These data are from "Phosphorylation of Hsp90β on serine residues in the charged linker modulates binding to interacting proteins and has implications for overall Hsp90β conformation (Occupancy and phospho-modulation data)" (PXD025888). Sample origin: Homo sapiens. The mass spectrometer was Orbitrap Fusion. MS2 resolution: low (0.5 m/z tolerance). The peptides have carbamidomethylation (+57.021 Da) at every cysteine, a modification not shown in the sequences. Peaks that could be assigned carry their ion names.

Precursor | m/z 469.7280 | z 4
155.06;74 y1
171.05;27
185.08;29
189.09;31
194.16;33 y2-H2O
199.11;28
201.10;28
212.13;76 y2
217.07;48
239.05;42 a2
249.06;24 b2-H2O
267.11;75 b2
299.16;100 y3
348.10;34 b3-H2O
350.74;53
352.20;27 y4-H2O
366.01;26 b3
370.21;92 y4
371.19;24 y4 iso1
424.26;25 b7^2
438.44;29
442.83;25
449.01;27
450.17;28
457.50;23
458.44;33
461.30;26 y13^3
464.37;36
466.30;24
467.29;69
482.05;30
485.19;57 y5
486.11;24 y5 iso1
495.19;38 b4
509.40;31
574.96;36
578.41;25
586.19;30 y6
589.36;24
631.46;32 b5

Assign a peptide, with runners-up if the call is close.
HEVEK[Label:13C(6)15N(2)]SEISENTDASGK[Label:13C(6)15N(2)]
How sure: near certain, 99%